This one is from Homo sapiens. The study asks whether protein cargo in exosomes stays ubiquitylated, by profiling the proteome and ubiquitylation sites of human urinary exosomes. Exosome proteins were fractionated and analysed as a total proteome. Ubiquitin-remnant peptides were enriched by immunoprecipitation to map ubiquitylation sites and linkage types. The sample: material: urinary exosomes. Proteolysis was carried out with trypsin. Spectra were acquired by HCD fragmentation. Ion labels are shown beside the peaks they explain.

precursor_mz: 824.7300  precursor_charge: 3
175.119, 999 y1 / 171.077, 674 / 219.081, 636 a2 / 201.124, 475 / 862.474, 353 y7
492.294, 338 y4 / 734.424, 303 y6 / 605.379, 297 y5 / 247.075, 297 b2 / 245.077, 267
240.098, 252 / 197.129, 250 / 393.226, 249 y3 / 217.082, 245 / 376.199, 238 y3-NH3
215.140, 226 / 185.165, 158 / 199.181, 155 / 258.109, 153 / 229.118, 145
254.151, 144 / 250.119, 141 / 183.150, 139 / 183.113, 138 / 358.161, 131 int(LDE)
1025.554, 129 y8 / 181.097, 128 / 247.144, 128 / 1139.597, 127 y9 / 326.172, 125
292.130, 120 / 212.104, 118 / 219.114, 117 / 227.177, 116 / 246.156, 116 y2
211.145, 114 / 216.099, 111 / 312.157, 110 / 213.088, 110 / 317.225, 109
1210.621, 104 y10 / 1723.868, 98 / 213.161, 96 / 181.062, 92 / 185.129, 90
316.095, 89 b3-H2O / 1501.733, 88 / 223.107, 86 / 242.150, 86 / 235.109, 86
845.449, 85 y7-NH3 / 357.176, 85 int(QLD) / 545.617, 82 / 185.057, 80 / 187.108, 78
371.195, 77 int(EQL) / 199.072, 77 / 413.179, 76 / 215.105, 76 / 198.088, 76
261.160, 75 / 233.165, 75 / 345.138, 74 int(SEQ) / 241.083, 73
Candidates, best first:
- DMSSEQLDEILANYQEIVFAR isolated at M+1 (confidence 0.75)
- DMSSEQ(+0.98)LDEILANYQEIVFAR (confidence 0.15)
A deamidated peptide is hard to tell from a heavier isotope of the unmodified one.
Protein's organism: Homo sapiens
Measured neutral mass: 2471.168 Da (M+1 peak)